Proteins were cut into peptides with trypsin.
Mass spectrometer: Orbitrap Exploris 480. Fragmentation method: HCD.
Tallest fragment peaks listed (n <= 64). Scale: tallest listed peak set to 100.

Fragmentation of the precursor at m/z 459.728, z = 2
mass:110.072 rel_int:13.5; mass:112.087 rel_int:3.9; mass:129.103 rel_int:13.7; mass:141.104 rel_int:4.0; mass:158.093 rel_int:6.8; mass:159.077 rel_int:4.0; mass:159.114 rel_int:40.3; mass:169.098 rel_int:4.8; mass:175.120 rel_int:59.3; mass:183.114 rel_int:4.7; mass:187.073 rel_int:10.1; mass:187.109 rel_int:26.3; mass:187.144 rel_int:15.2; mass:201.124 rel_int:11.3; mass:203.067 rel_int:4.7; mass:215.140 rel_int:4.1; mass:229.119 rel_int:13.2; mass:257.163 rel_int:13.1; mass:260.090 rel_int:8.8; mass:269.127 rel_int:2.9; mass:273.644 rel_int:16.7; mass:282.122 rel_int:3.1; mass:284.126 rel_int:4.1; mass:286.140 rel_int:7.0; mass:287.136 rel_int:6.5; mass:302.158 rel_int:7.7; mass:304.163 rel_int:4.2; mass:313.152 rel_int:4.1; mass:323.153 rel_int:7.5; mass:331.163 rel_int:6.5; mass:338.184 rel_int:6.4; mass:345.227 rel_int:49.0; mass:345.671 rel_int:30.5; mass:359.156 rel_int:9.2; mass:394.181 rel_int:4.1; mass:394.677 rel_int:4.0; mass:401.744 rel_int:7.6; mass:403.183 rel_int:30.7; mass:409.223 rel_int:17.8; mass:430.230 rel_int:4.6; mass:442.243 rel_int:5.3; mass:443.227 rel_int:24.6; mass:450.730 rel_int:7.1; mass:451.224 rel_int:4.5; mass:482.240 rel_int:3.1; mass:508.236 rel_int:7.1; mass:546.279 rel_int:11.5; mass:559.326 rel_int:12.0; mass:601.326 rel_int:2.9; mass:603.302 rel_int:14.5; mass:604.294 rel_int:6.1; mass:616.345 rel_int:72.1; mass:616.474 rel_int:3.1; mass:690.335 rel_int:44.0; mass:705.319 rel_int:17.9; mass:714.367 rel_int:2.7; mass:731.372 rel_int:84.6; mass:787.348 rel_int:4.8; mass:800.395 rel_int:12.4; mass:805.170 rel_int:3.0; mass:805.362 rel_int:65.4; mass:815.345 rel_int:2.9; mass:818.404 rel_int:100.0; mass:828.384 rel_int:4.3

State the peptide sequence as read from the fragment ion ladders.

In neutral form, the 2+ precursor at m/z 459.728 has a mass of 917.441 Da.

y fragments, read from the C-terminus, starting with one water and one proton (19.018):
y1 175.120: +156.102 = R
y2 338.184: +163.064 = Y
y3 409.223: +71.039 = A
y4 546.279: +137.056 = H
y5 603.302: +57.023 = G
y6 690.335: +87.033 = S
y7 805.362: +115.027 = D
Gap from the last y ion to MH+: 113.09 = L/I

The matched peptide is IDSGHAYR, calculated mass 917.436 Da. These steps cannot tell L from I.

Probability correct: 0.99
Peaks accounted for: y1 = 175.120, y2 = 338.184, y3 = 409.223, y4 = 546.279, y4++ = 273.644, y5 = 603.302, y5++ = 302.158, y6 = 690.335, y6++ = 345.671, y7 = 805.362, y7++ = 403.183, b2 = 229.119, y1-NH3 = 158.093, y7-H2O = 787.348, y7-H2O++ = 394.181, a2 = 201.124, internal-DSG = 260.090, internal-SGH = 282.122, Imm-H = 110.072, Imm-R-NH3 = 112.087